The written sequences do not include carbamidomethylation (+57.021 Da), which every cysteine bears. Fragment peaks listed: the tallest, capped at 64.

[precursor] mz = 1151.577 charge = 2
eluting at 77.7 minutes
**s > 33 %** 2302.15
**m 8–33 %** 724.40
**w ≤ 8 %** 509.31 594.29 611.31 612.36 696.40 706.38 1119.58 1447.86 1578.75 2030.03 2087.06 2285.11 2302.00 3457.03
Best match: SQGPQLIPEGQLEQALM[Oxidation]YQR [uncertain]
Neutral mass: 2301.139 Da
Matched peaks: prec 2302.15, b7 724.40, b6 611.31, b7-H2O 706.38, y18 2087.06, y13 1578.75, b6-NH3 594.29, y17 2030.03, prec-CH4SO++ 1119.58, a7 696.40

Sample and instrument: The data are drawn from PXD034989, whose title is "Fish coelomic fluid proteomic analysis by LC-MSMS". Proteins were cut into peptides with trypsin. Acquisition instrument: timsTOF Pro.